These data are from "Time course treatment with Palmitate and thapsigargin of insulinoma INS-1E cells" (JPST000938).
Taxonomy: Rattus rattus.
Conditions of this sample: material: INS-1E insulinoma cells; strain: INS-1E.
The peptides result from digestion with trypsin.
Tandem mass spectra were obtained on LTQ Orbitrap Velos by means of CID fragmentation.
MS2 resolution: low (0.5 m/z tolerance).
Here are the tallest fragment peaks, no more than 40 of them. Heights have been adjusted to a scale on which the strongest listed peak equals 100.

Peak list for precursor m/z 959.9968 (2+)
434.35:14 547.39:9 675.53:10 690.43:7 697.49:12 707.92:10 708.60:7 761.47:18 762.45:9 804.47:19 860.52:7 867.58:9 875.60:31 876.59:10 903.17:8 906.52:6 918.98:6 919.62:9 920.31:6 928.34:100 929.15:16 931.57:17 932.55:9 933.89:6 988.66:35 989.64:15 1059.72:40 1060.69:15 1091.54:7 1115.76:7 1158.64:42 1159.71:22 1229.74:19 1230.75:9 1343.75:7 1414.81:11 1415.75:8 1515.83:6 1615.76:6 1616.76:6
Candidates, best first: {"[+304.2054]-EIQEAIAVANATTM[+15.9949]H": 0.99}
Modifications: an iTRAQ 8-plex tag on the N-terminus and oxidation on M14 | Molecular formula: C74[13C]7H135N22[15N]O28S | Theoretical neutral mass: 1917.9773 Da | Error: +0.9 ppm | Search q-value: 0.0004 | Neutral mass: 1917.979 Da | Stretches of unproven order: T13-H15
Interpreted peaks:
434.35 14 b1
547.39 9 b2
675.53 10 b3
690.43 7 y6
697.49 12 ?
707.92 10 ?
708.60 7 ?
761.47 18 y7
762.45 9 y7 M+1
804.47 19 b4
860.52 7 y8
867.58 9 ?
875.60 31 b5
876.59 10 b5 M+1
903.17 8 ?
906.52 6 ?
918.98 6 ?
919.62 9 ?
920.31 6 ?
928.34 100 ?
929.15 16 ?
931.57 17 y9
932.55 9 y9 M+1
933.89 6 ?
988.66 35 b6
989.64 15 b6 M+1
1059.72 40 b7
1060.69 15 b7 M+1
1091.54 7 ?
1115.76 7 y11
1158.64 42 b8
1159.71 22 b8 M+1
1229.74 19 b9
1230.75 9 b9 M+1
1343.75 7 b10
1414.81 11 b11
1415.75 8 b11 M+1
1515.83 6 b12
1615.76 6 ?
1616.76 6 ?